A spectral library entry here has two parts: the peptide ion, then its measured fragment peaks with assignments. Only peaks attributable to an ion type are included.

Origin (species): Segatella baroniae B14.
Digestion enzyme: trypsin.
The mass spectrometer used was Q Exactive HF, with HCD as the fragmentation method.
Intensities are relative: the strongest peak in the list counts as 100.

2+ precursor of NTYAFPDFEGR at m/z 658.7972
120.081 18 immonium F
136.076 61 immonium Y
175.119 8 y1
188.103 25 a2
198.087 14 b2-H2O
207.112 5 YA-CO internal
213.086 2 PD internal
216.098 31 b2
232.140 13 y2
235.107 10 YA internal
237.123 6 TY-CO internal
247.108 2 TY-H2O internal
265.117 6 TY internal
318.145 3 TYA-H2O internal
334.138 5 FEG internal
336.155 4 TYA internal
351.166 4 a3
360.155 3 FPD internal
360.668 7 y6^2
361.147 16 b3-H2O
362.133 6 b3-NH3
379.160 22 b3
432.187 5 b4-H2O
433.171 5 b4-NH3
434.203 5 y7^2
450.198 12 b4
489.197 4 PDFE internal
508.251 37 y4
606.254 3 y5-NH3
623.277 7 y5
703.297 5 y6-NH3
720.330 100 y6
850.373 3 y7-NH3
867.398 45 y7
938.435 53 y8
1101.499 35 y9
Confidence: secure